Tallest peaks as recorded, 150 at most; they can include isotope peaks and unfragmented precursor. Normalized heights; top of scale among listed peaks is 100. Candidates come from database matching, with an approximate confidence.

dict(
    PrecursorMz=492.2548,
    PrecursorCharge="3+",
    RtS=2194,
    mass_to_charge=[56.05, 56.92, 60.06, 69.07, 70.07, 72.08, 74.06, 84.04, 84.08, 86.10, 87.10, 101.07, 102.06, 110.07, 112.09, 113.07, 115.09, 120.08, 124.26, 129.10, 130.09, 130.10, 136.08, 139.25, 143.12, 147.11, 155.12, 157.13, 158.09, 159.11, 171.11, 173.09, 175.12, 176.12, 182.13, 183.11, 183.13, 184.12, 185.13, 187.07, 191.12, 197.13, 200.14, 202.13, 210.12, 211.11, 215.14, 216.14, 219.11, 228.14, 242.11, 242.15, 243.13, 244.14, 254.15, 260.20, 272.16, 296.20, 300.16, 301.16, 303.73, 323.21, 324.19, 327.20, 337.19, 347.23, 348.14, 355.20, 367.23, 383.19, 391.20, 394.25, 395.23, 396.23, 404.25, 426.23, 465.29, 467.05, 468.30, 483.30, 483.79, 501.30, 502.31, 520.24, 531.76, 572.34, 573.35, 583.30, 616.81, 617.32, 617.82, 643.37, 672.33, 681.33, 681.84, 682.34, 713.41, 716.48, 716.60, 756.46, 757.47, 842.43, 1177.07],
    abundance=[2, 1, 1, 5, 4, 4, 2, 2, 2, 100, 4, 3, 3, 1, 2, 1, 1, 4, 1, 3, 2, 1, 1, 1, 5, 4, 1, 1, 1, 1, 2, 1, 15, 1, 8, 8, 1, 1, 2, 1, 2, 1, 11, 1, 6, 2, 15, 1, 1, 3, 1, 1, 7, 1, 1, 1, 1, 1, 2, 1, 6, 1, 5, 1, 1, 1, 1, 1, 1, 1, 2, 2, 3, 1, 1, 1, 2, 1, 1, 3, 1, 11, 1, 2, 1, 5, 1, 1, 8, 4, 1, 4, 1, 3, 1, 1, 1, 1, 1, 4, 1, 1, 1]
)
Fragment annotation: 175.12 = y1 +R; 391.20 = y3 +TD; 520.24 = y4 +E; 531.76 = y9 2+; 616.81 = y11 2+ +GI; 681.33 = y12 2+ +E; 243.13 = b2 +IE; 300.16 = b3 +G; 158.09 = y1-NH3; 672.33 = y12-H2O 2+; 395.23 = b4-H2O; 215.14 = a2; 272.16 = a3; 143.12 = GI-CO internal; 171.11 = GI internal; 187.07 = EG internal; 74.06 = imm. T; 84.04 = imm. E-H2O; 86.10 = imm. L/I; 102.06 = imm. E; 112.09 = imm. R-NH3; 87.10 = imm. L/I iso1; 176.12 = y1 iso1; 216.14 = a2 iso1; 244.14 = b2 iso1; 301.16 = b3 iso1; 396.23 = b4-H2O iso1; 617.32 = y11 2+ iso1; 617.82 = y11 2+ iso2
Proposed peptide: IEGITGIRDETDR (99%)
PTMs: none
Error: +0.2 ppm
Share of listed intensity explained: 55%
Cleavages seen: 7 of 12
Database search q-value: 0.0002
Taxon: Fructobacillus tropaeoli

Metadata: Sampled organism(s): Fructobacillus tropaeoli. Experimental condition: strain: CRL 2034; material: cell-free extract; medium: MRSf; time: 24 h growth; extract: size-exclusion chromatography selenium peak fraction, trypsin digest. Peptides were produced with trypsin as the protease. The instrument was Q Exactive HF, and the fragmentation method was HCD.